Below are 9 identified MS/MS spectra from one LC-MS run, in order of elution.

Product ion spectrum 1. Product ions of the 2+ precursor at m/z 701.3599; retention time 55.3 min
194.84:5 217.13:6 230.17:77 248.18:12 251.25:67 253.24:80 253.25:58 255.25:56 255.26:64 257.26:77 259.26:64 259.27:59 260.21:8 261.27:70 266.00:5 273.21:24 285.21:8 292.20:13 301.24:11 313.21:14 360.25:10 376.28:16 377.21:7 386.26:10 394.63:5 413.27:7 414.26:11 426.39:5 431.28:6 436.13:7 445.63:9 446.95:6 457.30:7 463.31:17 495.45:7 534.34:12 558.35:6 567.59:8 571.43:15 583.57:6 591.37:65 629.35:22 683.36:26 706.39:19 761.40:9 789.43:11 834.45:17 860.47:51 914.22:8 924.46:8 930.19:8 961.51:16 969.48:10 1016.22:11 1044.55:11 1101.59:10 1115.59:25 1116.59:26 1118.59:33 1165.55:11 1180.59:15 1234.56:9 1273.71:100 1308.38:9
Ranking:
1. [+229.1629]-M[+15.9949]TAM[+15.9949]DGASK[+229.1629]: 0.90
Elemental formula: C51[13C]8H102N12[15N]2O20S2; Monoisotopic mass: 1400.7045 Da; Precursor error: +0.5 ppm; Bonds covered: 7 of 8; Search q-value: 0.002; Taxon: Mytilus galloprovincialis
Peak annotations: 230.17 [tag ion], 376.28 [y1], 377.21 [b1], 414.26 [b2-CH4SO], 463.31 [y2], 534.34 [y3], 591.37 [y4], 706.39 [y5], 789.43 [y6-CH4SO], 860.47 [y7-CH4SO], 924.46 [y7], 961.51 [y8-CH4SO]

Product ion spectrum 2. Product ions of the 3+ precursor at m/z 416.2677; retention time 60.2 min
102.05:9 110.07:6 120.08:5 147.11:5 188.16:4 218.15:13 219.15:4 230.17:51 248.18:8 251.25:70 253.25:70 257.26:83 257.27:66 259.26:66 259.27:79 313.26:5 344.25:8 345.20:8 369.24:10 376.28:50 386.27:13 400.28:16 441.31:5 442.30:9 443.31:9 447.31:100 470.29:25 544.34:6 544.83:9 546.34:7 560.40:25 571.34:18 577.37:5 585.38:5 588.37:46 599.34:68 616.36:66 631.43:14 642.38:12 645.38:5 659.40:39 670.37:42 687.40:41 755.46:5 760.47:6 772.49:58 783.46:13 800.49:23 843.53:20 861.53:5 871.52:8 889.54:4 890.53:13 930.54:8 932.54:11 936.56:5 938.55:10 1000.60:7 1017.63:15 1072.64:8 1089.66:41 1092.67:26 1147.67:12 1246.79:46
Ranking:
1. [+229.1629]-RTEALAK[+229.1629]: 0.99
Elemental formula: C49[13C]8H101N13[15N]2O15; Monoisotopic mass: 1245.7811 Da; Precursor error: +0.2 ppm; Bonds covered: 6 of 6; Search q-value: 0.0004; Taxon: Mytilus galloprovincialis
Peak annotations: 102.05 [Imm-E], 230.17 [tag ion], 376.28 [y1], 386.27 [b1], 447.31 [y2], 470.29 [b2-NH3], 560.40 [y3], 588.37 [a3], 599.34 [b3-NH3], 616.36 [b3], 631.43 [y4], 659.40 [a4], 670.37 [b4-NH3], 687.40 [b4], 760.47 [y5], 772.49 [a5], 783.46 [b5-NH3], 800.49 [b5], 843.53 [a6], 861.53 [y6], 871.52 [b6], 1246.79 [parent]

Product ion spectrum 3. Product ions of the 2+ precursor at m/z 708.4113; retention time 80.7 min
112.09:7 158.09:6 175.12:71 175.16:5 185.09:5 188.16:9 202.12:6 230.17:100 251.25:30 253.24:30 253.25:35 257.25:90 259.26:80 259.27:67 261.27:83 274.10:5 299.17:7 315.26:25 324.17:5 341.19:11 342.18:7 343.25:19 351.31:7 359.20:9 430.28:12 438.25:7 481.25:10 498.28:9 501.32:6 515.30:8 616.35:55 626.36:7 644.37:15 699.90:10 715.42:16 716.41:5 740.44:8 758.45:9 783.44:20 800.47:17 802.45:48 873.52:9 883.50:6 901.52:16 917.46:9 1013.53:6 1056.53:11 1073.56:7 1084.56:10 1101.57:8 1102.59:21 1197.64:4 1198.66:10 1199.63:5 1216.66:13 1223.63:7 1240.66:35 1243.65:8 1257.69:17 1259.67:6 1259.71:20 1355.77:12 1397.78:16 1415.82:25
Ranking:
1. [+229.1629]-LSADVSVPSRR: 0.99
Elemental formula: C57[13C]4H107N18[15N]O19; Monoisotopic mass: 1414.8095 Da; Precursor error: -1.0 ppm; Bonds covered: 8 of 10; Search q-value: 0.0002; Taxon: Mytilus galloprovincialis
Peak annotations: 112.09 [Imm-R-NH3], 158.09 [y1-NH3], 175.12 [y1], 230.17 [tag ion], 274.10 [int. SAD], 315.26 [a1], 341.19 [int. PSR], 343.25 [b1], 430.28 [b2], 498.28 [y4-NH3], 501.32 [b3], 515.30 [y4], 616.35 [b4], 699.90 [parent-NH3++], 715.42 [b5], 783.44 [y7-NH3], 800.47 [y7], 802.45 [b6], 873.52 [a7], 883.50 [b7-H2O], 901.52 [b7], 1056.53 [y10-NH3], 1073.56 [y10], 1415.82 [parent]

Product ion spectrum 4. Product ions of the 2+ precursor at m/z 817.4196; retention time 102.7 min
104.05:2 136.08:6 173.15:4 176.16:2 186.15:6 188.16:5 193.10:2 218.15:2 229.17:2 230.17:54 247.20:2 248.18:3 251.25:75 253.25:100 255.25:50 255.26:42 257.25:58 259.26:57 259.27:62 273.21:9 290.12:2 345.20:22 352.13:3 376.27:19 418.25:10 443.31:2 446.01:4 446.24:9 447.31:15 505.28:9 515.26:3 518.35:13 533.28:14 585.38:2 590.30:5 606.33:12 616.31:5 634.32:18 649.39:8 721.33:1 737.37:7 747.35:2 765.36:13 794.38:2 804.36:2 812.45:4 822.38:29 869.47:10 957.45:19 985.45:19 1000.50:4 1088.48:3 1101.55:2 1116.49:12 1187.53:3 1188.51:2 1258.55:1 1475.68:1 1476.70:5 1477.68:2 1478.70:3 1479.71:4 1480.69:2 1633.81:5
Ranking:
1. [+229.1629]-DTSTMGYMAAK[+229.1629]: 0.99
Elemental formula: C64[13C]8H118N14[15N]2O22S2; Monoisotopic mass: 1632.8257 Da; Precursor error: -0.7 ppm; Bonds covered: 10 of 10; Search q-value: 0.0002
Peak annotations: 104.05 [Imm-M], 136.08 [Imm-Y], 230.17 [tag ion], 290.12 [int. TMG], 345.20 [b1], 352.13 [int. MGY], 376.27 [y1], 418.25 [a2], 446.24 [b2], 447.31 [y2], 505.28 [a3], 515.26 [b3-H2O], 518.35 [y3], 533.28 [b3], 606.33 [a4], 616.31 [b4-H2O], 634.32 [b4], 649.39 [y4], 737.37 [a5], 747.35 [b5-H2O], 765.36 [b5], 812.45 [y5], 822.38 [b6], 869.47 [y6], 957.45 [a7], 985.45 [b7], 1116.49 [b8], 1187.53 [b9]

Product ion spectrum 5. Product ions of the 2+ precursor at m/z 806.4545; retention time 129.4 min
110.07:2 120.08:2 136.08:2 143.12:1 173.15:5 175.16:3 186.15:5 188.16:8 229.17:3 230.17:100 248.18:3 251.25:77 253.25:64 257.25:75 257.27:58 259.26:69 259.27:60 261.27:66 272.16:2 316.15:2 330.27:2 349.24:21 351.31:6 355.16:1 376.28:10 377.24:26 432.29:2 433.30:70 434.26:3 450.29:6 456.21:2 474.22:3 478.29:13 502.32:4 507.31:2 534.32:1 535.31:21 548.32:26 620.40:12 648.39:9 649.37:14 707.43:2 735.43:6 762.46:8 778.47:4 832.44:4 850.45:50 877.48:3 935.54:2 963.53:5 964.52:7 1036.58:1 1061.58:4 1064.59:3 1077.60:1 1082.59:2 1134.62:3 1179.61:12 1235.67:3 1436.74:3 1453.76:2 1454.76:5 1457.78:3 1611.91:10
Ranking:
1. [+229.1629]-FTGLSDITDGK[+229.1629]: 0.99
Elemental formula: C66[13C]8H120N14[15N]2O23; Monoisotopic mass: 1610.8921 Da; Precursor error: +1.4 ppm; Bonds covered: 10 of 10; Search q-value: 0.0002
Peak annotations: 120.08 [Imm-F], 230.17 [tag ion], 272.16 [int. TGL], 316.15 [int. LSD], 349.24 [a1], 376.28 [y1], 377.24 [b1], 433.30 [y2], 450.29 [a2], 478.29 [b2], 507.31 [a3], 535.31 [b3], 548.32 [y3], 620.40 [a4], 648.39 [b4], 649.37 [y4], 707.43 [a5], 735.43 [b5], 762.46 [y5], 832.44 [b6-H2O], 850.45 [b6], 877.48 [y6], 935.54 [a7], 963.53 [b7], 964.52 [y7], 1036.58 [a8], 1064.59 [b8], 1077.60 [y8], 1134.62 [y9], 1179.61 [b9], 1235.67 [y10]

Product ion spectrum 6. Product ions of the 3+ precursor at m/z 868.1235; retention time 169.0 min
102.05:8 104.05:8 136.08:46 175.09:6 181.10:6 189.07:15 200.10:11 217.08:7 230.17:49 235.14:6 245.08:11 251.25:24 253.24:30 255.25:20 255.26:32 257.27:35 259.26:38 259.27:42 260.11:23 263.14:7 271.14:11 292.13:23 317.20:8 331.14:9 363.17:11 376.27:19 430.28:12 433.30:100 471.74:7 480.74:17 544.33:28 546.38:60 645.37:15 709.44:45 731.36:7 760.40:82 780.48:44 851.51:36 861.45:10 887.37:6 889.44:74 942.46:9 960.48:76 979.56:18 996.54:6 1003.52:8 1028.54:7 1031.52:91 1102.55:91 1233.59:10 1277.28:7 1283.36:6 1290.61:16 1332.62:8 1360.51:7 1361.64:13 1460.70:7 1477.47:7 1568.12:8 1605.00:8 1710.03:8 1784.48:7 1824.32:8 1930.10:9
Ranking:
1. [+229.1629]-SINTDEAAAMGAVYQAAYLGK[+229.1629]: 0.99
Elemental formula: C109[13C]8H186N26[15N]2O36S; Monoisotopic mass: 2601.3514 Da; Precursor error: -1.1 ppm; Bonds covered: 19 of 20; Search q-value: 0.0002; Taxon: Mytilus galloprovincialis
Peak annotations: 102.05 [Imm-E], 104.05 [Imm-M], 136.08 [Imm-Y], 189.07 [int. MG], 200.10 [int. QA], 217.08 [int. TD], 230.17 [tag ion], 235.14 [int. VY-CO], 245.08 [int. DE], 260.11 [int. AMG], 263.14 [int. VY], 271.14 [int. QAA], 292.13 [int. YQ], 317.20 [b1], 331.14 [int. AAMG], 363.17 [int. YQA], 376.27 [y1], 430.28 [b2], 433.30 [y2], 544.33 [b3], 546.38 [y3], 645.37 [b4], 709.44 [y4], 760.40 [b5], 780.48 [y5], 851.51 [y6], 861.45 [a6], 889.44 [b6], 942.46 [b7-H2O], 960.48 [b7], 979.56 [y7], 1003.52 [a8], 1031.52 [b8], 1102.55 [b9], 1233.59 [b10], 1290.61 [b11], 1361.64 [b12]

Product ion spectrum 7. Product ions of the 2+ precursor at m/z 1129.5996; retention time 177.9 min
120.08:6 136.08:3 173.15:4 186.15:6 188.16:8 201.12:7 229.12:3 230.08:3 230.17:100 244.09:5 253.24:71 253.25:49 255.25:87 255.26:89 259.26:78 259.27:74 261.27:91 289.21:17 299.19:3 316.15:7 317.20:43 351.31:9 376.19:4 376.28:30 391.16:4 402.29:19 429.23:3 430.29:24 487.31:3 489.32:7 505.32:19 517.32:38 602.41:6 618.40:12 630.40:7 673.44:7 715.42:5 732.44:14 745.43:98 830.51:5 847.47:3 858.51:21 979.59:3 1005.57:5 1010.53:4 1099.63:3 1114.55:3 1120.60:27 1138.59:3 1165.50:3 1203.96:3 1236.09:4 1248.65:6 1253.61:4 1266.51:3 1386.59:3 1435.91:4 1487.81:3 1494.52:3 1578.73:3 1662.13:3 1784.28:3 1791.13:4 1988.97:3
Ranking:
1. [+229.1629]-SLSLDLFDQYDNLEK[+229.1629]: 0.99
Elemental formula: C96[13C]8H162N20[15N]2O33; Monoisotopic mass: 2257.1884 Da; Precursor error: -1.6 ppm; Bonds covered: 14 of 14; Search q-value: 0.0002; Taxon: Mytilus galloprovincialis
Peak annotations: 120.08 [Imm-F], 136.08 [Imm-Y], 230.17 [tag ion], 289.21 [a1], 316.15 [int. SLD], 317.20 [b1], 376.19 [int. DLF], 376.28 [y1], 391.16 [int. FDQ], 402.29 [a2], 429.23 [int. LSLD], 430.29 [b2], 487.31 [y2-H2O], 489.32 [a3], 505.32 [y2], 517.32 [b3], 602.41 [a4], 618.40 [y3], 630.40 [b4], 715.42 [y4-NH3], 732.44 [y4], 745.43 [b5], 830.51 [a6], 847.47 [y5], 858.51 [b6], 1005.57 [b7], 1010.53 [y6], 1120.60 [b8], 1138.59 [y7], 1253.61 [y8]

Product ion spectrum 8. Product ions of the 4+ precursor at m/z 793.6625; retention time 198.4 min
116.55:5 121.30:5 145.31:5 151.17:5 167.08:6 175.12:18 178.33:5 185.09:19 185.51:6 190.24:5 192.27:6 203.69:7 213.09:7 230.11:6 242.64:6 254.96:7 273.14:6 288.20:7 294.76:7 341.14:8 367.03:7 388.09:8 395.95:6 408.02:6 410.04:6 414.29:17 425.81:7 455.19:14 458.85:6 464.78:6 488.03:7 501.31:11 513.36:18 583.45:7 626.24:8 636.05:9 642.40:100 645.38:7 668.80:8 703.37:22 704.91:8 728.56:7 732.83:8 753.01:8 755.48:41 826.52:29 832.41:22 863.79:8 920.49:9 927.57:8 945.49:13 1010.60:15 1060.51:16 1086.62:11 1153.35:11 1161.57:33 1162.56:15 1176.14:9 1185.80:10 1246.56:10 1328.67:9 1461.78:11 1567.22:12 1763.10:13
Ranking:
1. [+229.1629]-ALVELATTLGQMPDQNVTDIESDNVLR: 0.99
Elemental formula: C132[13C]4H228N35[15N]O48S; Monoisotopic mass: 3170.6332 Da; Precursor error: -3.9 ppm; Bonds covered: 14 of 26; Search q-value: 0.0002; Taxon: Mytilus galloprovincialis
Peak annotations: 175.12 [y1], 185.09 [int. PD-CO], 213.09 [int. PD], 288.20 [y2], 341.14 [int. PDQ], 414.29 [b2], 455.19 [int. PDQN], 501.31 [y4], 513.36 [b3], 642.40 [b4], 703.37 [y6], 755.48 [b5], 826.52 [b6], 832.41 [y7], 927.57 [b7], 945.49 [y8], 1010.60 [b8-H2O], 1060.51 [y9], 1161.57 [y10]

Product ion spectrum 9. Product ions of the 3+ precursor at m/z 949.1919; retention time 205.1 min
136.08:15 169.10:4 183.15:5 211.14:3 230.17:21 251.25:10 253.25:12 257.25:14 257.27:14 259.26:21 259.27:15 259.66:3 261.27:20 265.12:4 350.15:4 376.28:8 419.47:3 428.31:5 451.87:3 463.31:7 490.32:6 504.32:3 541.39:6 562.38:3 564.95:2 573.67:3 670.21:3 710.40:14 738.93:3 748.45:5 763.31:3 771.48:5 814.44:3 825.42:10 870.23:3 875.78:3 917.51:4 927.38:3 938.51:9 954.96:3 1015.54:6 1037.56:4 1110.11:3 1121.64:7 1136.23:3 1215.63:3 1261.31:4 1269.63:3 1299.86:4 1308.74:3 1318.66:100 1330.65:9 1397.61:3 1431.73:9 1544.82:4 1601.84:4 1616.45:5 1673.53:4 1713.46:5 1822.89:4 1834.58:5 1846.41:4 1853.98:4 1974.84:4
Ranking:
1. [+229.1629]-VVITEEDAEDPALIPIYWVSK[+229.1629]: 0.99
Elemental formula: C127[13C]8H211N25[15N]2O39; Monoisotopic mass: 2844.5567 Da; Precursor error: -1.0 ppm; Bonds covered: 11 of 20; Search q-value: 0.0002; Taxon: Mytilus galloprovincialis
Peak annotations: 136.08 [Imm-Y], 230.17 [tag ion], 376.28 [y1], 428.31 [b2], 463.31 [y2], 541.39 [b3], 562.38 [y3], 748.45 [y4], 771.48 [b5], 1015.54 [b7], 1121.64 [y7], 1215.63 [b9], 1330.65 [b10]

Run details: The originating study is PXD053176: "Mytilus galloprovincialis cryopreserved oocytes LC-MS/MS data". The material is from Mytilus galloprovincialis. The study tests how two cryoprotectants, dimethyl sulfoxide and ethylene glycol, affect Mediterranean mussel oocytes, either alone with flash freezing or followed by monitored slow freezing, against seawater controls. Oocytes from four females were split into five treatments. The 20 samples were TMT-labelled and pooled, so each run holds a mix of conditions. Experimental condition: material: oocytes; multiplexed conditions: seawater control, DMSO 1.5 M, ethylene glycol 1.5 M, each cryoprotectant with flash freezing or monitored slow freezing; fraction: 5. Digestion: trypsin. Acquisition instrument: LTQ Orbitrap Elite.